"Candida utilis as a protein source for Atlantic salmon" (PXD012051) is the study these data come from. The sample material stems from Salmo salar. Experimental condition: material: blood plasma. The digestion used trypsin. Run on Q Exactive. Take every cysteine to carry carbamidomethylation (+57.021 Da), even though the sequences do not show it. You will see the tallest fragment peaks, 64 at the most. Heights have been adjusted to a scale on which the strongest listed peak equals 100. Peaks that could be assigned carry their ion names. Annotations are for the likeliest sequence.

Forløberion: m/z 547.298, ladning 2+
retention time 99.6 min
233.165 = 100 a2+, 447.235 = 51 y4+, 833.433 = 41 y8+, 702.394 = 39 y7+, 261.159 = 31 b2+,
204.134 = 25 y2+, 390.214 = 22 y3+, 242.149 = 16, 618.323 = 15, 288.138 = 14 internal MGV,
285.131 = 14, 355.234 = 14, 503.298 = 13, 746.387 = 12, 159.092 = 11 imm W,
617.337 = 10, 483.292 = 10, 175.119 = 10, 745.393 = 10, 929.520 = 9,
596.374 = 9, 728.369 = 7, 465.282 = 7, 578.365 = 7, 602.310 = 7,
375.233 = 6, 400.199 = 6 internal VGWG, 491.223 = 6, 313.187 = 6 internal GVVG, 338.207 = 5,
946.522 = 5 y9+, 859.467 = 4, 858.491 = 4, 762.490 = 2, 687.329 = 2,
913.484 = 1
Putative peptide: FLMGVVGWGK (prob. 99%)
Elemental formula: C53H80N12O11S
Share of listed intensity explained: 64%
Backbone bonds with an ion: 6 of 9
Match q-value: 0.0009
Source protein: Coagulation factor VIIi (f7i, A0ABM3D8P3)
Location: 396-405
Protein's organism: Salmo salar
Order taken from the database: G4-V6, G9-K10